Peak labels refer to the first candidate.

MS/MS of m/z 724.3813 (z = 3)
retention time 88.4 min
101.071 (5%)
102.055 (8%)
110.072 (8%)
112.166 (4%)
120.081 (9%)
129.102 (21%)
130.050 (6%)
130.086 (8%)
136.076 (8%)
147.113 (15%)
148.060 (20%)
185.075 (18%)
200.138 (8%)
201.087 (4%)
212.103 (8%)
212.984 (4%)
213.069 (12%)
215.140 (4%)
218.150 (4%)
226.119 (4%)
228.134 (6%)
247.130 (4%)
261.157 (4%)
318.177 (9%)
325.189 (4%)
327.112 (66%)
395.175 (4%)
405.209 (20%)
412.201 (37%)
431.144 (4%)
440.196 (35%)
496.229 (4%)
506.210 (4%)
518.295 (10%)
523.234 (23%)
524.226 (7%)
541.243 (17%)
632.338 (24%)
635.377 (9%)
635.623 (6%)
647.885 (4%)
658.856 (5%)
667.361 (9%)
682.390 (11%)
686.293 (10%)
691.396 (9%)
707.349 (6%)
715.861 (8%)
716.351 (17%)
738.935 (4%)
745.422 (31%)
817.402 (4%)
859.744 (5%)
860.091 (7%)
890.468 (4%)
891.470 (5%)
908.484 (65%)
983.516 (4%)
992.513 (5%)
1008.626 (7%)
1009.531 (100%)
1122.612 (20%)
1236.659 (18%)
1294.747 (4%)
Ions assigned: 148.060 y1+ | 247.130 y2+ | 1008.626 b9+ | 1294.747 b12+ | 647.885 b12++ | 691.396 b13++ | 130.050 y1-H2O+ | 682.390 b13-H2O++ | 738.935 b14-H2O++ | 101.071 Imm-Q | 102.055 Imm-E
Peptide: LPTISQRIVSAQSLAEDDVE (good)
Mods: none
Monoisotopic mass: 2170.1117 Da
Share of listed intensity explained: 10%
Protein match: Mitochondrial import receptor subunit TOM20 homolog (Tomm20, Q9DCC8)
Observed mass: 2170.122 Da
Residues the ladder does not order: L1-V9, S10-Q12, L14-D18

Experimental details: Species sampled: Mus musculus. Sample conditions: strain: C57BL/10J; extract: SDS lysate, MED FASP LysC and trypsin digest. The digest was prepared with trypsin. Instrument and fragmentation method: Q Exactive HF, HCD.